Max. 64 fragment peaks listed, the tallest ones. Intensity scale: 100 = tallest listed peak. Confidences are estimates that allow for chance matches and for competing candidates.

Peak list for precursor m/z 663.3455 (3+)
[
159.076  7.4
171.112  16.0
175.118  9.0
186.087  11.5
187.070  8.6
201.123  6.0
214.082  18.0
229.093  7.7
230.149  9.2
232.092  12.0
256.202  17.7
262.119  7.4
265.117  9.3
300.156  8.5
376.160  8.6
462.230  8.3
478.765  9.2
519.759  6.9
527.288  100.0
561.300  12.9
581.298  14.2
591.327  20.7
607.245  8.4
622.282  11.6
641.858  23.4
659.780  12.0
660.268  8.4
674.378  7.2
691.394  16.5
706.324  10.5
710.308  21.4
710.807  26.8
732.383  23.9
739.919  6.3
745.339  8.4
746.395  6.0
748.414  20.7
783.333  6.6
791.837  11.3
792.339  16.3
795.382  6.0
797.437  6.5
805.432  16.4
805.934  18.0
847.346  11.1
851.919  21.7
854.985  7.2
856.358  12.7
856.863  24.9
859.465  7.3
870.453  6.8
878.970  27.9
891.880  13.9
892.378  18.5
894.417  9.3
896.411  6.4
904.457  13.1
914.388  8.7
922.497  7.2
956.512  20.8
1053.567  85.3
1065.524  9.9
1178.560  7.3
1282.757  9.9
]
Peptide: [+57.0215]-SSFNNVTKPPGQIVEASR - leaning
Ion assignments:
y10++	527.288
y10+	1053.567
y16++	878.970
y12++	641.858
y9+	956.512
y11++	591.327
y14++	748.414
y15++ isotope	805.934
b2-H2O+	214.082
y13++	691.394
y15++	805.432
y5+	561.300
b2+	232.092
int(GQ)	186.087
b6+	706.324
y9++	478.765
int(TK)	230.149
y1+	175.118
int(FNN)	376.160
int(VEA)	300.156
b5+	607.245
y4+	462.230
int(NN)	229.093
int(AS)	159.076
int(FN)	262.119
y8+	859.465
y17++	922.497
y6+	674.378
y16-NH3++	870.453
int(VT)	201.123

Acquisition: The biological material was derived from Arabidopsis thaliana. Digestion of the proteins employed trypsin.